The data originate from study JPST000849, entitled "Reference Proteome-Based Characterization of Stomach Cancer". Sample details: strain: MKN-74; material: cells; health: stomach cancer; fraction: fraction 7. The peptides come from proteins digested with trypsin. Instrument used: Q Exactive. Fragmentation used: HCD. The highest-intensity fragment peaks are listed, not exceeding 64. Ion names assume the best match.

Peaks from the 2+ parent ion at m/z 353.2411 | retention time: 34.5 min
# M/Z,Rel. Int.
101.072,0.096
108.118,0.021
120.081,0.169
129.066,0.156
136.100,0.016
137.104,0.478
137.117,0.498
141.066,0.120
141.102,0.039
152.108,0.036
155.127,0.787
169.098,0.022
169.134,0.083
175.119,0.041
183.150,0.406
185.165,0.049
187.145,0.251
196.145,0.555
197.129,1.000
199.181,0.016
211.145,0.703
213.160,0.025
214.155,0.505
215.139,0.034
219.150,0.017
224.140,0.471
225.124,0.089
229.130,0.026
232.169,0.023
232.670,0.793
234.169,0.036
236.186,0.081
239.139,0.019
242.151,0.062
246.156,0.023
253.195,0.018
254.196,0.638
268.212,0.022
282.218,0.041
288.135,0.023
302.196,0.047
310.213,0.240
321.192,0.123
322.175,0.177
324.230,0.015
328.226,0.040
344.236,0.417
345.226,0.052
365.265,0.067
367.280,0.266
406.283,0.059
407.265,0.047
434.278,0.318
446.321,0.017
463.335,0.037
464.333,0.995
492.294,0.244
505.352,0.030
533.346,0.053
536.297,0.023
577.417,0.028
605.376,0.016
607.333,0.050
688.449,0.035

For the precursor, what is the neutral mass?
704.468 Da, the result of (m/z minus 1.00728) times 2.

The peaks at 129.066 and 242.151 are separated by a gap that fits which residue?
The difference is 113.085, which corresponds to leucine or isoleucine (L/I), residue mass 113.084.

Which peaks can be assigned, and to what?
101.072 [a2] | 129.066 [b2] | 137.117 [y1-H2O] | 155.127 [y1] | 169.134 [PV-CO internal] | 183.150 [LP-CO internal] | 185.165 [VI-CO internal] | 197.129 [PV internal] | 211.145 [LP internal] | 213.160 [VI internal] | 214.155 [a3] | 224.140 [b3-H2O] | 232.670 [y4++] | 242.151 [b3] | 268.212 [y2] | 310.213 [LPV internal] | 321.192 [b4-H2O] | 344.236 [precursor-H2O++] | 367.280 [y3] | 446.321 [y4-H2O] | 464.333 [y4] | 533.346 [b6-H2O] | 577.417 [y5]

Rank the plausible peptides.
{"AGLPVIK(+8)": "confident"}

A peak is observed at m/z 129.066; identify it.
The ion b2 accounts for m/z 129.066: the first 2 residues (AG), charge 1+.